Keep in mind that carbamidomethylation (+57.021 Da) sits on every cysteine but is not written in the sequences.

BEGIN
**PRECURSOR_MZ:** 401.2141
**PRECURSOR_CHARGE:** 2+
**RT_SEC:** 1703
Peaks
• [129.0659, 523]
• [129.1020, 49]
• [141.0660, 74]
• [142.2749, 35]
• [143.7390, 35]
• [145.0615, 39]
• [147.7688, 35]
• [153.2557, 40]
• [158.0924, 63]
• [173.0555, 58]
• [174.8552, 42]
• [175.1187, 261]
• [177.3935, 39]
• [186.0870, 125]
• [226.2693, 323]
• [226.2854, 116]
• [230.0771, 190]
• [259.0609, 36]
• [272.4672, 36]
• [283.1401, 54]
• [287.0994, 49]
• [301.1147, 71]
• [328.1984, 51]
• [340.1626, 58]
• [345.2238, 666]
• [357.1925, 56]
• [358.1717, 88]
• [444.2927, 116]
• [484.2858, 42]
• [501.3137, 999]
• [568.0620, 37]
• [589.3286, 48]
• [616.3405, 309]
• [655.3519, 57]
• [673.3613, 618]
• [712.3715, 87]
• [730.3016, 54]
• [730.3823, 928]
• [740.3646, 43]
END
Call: AGGDGVGLR
Reliability: very strong
Precursor mass error: -0.5 ppm; Intensity explained: 80%; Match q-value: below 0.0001; Protein: Citrate synthase (CHLRE_03g149100v5, A0A2K3DVJ7); Location: 68-76; Species: Chlamydomonas reinhardtii
Matched peaks: y1 175.1187 | y3 345.2238 | y4 444.2927 | y5 501.3137 | y6 616.3405 | y7 673.3613 | y8 730.3823 | b2 129.0659 | b3 186.0870 | b4 301.1147 | y3-NH3 328.1984 | y5-NH3 484.2858 | y7-H2O 655.3519 | y8-H2O 712.3715 | a3 158.0924 | int GD-CO 145.0615 | int GD 173.0555 | int GGD 230.0771 | int GGDG 287.0994

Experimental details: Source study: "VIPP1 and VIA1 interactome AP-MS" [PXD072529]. Organisms in this study: Synechocystis sp. PCC 6803 and Chlamydomonas reinhardtii. Proteolytic enzyme: trypsin. Acquired with HCD fragmentation.